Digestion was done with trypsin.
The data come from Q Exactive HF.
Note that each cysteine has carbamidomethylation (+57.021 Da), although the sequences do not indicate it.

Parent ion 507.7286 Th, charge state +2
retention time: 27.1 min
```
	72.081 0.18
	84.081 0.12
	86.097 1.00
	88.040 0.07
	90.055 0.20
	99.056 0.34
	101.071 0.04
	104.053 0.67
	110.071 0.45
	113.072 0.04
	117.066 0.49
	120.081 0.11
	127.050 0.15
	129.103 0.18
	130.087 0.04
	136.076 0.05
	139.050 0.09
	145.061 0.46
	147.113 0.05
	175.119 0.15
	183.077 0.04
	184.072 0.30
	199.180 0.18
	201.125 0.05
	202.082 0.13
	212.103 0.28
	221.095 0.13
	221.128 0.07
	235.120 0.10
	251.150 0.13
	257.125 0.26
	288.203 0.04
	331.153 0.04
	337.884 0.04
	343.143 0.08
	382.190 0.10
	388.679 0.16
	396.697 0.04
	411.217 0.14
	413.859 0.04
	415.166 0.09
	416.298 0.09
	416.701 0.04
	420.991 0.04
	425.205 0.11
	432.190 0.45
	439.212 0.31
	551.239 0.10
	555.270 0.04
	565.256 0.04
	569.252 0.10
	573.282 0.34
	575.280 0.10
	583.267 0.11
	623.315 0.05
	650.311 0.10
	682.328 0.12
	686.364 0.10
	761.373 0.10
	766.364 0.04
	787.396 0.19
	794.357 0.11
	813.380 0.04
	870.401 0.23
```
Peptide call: GSGMIHPNMA, 99%
Modified residues: none; Molecular formula: C41H67N13O13S2; Bonds covered: 7 of 9; Neutral mass: 1013.443 Da; Cleavage: one end was not made by the enzyme
Peak assignments:
```
	72.081 0.18 <?>
	84.081 0.12 <?>
	86.097 1.00 <imm. L/I>
	88.040 0.07 <?>
	90.055 0.20 <y1>
	99.056 0.34 <?>
	101.071 0.04 <?>
	104.053 0.67 <imm. M>
	110.071 0.45 <imm. H>
	113.072 0.04 <?>
	117.066 0.49 <a2>
	120.081 0.11 <?>
	127.050 0.15 <b2-H2O>
	129.103 0.18 <?>
	130.087 0.04 <?>
	136.076 0.05 <?>
	139.050 0.09 <?>
	145.061 0.46 <b2>
	147.113 0.05 <?>
	175.119 0.15 <?>
	183.077 0.04 <?>
	184.072 0.30 <b3-H2O>
	199.180 0.18 <?>
	201.125 0.05 <?>
	202.082 0.13 <b3>
	212.103 0.28 <int PN>
	221.095 0.13 <y2>
	221.128 0.07 <?>
	235.120 0.10 <int HP>
	251.150 0.13 <int IH>
	257.125 0.26 <?>
	288.203 0.04 <?>
	331.153 0.04 <?>
	337.884 0.04 <?>
	343.143 0.08 <int PNM>
	382.190 0.10 <int MIH>
	388.679 0.16 <b8-H2O^2+>
	396.697 0.04 <?>
	411.217 0.14 <?>
	413.859 0.04 <?>
	415.166 0.09 <y4-NH3>
	416.298 0.09 <?>
	416.701 0.04 <?>
	420.991 0.04 <?>
	425.205 0.11 <?>
	432.190 0.45 <y4>
	439.212 0.31 <int GMIH>
	551.239 0.10 <?>
	555.270 0.04 <a6>
	565.256 0.04 <b6-H2O>
	569.252 0.10 <y5>
	573.282 0.34 <?>
	575.280 0.10 <?>
	583.267 0.11 <b6>
	623.315 0.05 <?>
	650.311 0.10 <?>
	682.328 0.12 <y6>
	686.364 0.10 <?>
	761.373 0.10 <?>
	766.364 0.04 <a8>
	787.396 0.19 <?>
	794.357 0.11 <b8>
	813.380 0.04 <y7>
	870.401 0.23 <y8>
```